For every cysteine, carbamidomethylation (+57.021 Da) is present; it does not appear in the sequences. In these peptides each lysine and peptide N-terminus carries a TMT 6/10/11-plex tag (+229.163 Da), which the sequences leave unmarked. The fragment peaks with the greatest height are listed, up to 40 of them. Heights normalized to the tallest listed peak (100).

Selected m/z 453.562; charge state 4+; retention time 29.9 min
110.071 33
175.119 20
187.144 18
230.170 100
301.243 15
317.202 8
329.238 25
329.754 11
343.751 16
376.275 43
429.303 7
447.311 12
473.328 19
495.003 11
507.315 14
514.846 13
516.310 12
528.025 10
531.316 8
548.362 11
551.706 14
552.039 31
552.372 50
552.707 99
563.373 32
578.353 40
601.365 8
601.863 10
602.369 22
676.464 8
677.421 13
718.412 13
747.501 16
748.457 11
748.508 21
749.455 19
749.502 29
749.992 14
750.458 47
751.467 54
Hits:
#1 VKPPTKPK [0.99]
Elemental formula: C74[13C]16H155N15[15N]4O18; Monoisotopic mass: 1810.2216 Da; Bond coverage: 5 of 7; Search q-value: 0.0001; Source protein: Procollagen C-endopeptidase enhancer 1 (Pcolce, Q61398)
Labelled peaks:
intact tag: 230.170
y1: 376.275
y6++: 563.373
b1: 329.238
y2: 473.328
b2++: 343.751
a1: 301.243
y5++: 514.846
y7+++: 495.003

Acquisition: Sample: Mus musculus. Digestion enzyme: trypsin. Spectra were acquired by HCD fragmentation; the instrument was Orbitrap Exploris 240.